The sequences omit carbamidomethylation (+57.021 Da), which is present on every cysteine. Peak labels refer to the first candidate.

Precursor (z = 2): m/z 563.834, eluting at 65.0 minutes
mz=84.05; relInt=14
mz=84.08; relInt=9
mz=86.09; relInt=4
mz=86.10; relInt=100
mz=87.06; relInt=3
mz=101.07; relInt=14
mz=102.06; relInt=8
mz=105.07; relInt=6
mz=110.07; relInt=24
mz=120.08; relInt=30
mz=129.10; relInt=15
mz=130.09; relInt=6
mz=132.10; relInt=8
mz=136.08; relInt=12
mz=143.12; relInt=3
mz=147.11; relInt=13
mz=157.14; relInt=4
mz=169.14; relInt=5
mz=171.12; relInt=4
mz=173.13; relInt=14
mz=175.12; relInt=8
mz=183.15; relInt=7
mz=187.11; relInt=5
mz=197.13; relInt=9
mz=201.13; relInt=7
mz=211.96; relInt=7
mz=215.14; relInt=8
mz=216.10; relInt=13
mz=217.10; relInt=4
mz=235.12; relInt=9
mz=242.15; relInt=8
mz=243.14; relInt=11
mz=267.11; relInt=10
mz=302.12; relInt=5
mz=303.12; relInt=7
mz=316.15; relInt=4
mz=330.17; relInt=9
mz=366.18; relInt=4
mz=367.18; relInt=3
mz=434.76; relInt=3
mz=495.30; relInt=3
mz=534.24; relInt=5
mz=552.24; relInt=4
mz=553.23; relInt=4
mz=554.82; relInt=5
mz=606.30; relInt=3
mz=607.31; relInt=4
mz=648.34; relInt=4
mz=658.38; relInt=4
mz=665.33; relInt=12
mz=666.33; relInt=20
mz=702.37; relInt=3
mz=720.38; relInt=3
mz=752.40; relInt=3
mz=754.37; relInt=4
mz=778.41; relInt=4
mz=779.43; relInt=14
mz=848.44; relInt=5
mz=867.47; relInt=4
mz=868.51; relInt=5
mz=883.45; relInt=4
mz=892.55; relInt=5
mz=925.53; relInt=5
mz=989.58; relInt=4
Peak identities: {"84.08": "Imm-K-NH3", "86.10": "Imm-L/I", "110.07": "Imm-H", "120.08": "Imm-F", "129.10": "y(1)-H2O", "130.09": "y(1)-NH3", "147.11": "y(1)", "235.12": "b(2)", "495.30": "y(9)++", "554.82": "p-H2O++", "607.31": "b(6)", "702.37": "b(7)-H2O", "720.38": "b(7)", "779.43": "y(7)", "867.47": "b(8)", "892.55": "y(8)", "989.58": "y(9)"}
Suggested sequence: HPLGMAIFLK, probability 85%
Modifications: none
Chemical formula: C54H87N13O11S
Cleavages seen: 7 of 9
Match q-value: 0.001
Precursor neutral mass: 1125.653 Da
Cleavage: one end was not made by the enzyme

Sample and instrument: The sample comes from Homo sapiens. Sample details: strain: HK-2; material: cells; treatment: sodium oxalate. Cleaved with trypsin. Measured on Q Exactive (HCD).